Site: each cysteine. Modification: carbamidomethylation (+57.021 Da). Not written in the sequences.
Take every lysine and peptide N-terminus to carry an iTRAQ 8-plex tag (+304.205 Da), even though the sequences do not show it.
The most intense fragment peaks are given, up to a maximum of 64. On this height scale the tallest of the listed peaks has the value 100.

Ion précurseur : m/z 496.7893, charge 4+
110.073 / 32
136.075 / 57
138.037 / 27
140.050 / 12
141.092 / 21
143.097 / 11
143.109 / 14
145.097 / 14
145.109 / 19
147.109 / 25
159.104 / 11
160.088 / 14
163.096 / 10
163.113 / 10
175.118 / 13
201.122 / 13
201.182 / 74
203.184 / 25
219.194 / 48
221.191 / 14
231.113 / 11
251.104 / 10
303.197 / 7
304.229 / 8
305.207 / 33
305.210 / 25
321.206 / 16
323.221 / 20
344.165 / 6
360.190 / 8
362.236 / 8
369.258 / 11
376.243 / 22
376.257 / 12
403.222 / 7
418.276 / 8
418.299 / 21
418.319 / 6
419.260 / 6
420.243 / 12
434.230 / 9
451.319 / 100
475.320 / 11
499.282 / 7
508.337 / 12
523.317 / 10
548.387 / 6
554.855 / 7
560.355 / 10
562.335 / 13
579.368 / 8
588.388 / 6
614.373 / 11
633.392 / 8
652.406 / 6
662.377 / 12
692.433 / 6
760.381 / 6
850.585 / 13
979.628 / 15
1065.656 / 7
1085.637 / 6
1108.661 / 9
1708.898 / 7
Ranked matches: {"IKEEFDYK": 0.95}
PTMs: only the fixed ones | Molecular formula: C71[13C]21H146N19[15N]3O25 | Calculated monoisotopic mass: 1983.1445 Da | Precursor neutral mass: 1983.128 Da
Labelled peaks: 136.08 [imm. Y], 305.21 [tag ion], 418.30 [b1], 451.32 [y1], 554.86 [b4++], 614.37 [y2], 850.59 [b2], 979.63 [b3], 1108.66 [b4]

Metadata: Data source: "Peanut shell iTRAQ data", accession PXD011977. The sample was obtained from Arachis hypogaea. Conditions of this sample: run type: fraction series; material: shell; extract: high-pH reversed-phase peptide fraction; itraq channels: mixed treatment conditions. Cleavage enzyme: trypsin. The instrument used was TripleTOF 5600.